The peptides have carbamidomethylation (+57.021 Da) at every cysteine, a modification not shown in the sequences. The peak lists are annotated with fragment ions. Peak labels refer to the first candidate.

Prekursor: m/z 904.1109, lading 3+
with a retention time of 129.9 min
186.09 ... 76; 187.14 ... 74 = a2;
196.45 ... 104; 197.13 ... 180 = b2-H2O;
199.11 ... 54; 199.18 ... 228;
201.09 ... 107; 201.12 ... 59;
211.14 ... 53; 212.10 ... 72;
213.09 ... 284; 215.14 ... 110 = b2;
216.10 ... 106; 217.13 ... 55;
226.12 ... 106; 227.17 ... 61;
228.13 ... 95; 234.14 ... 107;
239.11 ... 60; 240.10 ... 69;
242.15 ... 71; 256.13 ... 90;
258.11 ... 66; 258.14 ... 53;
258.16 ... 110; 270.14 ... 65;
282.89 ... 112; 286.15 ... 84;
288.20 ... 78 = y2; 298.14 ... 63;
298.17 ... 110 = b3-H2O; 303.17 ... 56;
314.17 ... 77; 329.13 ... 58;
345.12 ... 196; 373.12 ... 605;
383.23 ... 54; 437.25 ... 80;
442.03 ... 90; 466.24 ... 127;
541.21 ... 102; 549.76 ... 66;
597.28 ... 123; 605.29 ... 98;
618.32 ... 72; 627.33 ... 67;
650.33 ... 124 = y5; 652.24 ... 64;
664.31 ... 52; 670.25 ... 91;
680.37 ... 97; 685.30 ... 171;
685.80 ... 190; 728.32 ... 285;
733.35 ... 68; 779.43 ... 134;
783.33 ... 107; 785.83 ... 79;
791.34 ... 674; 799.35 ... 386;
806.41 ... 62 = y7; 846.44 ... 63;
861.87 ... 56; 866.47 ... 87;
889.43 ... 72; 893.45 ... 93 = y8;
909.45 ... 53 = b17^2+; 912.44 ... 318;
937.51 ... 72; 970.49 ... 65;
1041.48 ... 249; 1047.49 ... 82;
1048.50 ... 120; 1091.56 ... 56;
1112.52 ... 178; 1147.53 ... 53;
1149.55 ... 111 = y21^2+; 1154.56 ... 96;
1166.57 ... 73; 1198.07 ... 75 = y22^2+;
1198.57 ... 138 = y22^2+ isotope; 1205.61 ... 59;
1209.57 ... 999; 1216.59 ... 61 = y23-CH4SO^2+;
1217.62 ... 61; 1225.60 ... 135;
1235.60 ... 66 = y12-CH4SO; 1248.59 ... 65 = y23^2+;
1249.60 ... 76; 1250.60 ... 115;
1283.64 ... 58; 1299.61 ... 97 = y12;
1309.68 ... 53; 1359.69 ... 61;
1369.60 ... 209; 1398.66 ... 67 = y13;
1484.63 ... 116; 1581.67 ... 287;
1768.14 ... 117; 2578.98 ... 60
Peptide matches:
  LTTPSYGDLNHLVSATM[+15.9949]SGVTTCLR [probable, 90%]
Precursor mass error: +0.2 ppm; Explained intensity: 13%; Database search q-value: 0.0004; Observed mass: 2709.311 Da; Order taken from the database: L1-T2, S5-L12, S14-M17, G19-V20, T21-C23, L24-R25

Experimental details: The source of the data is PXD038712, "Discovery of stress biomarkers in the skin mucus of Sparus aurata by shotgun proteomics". The sample originates from Sparus aurata. Digestion enzyme: trypsin. The peptides were measured on Q Exactive.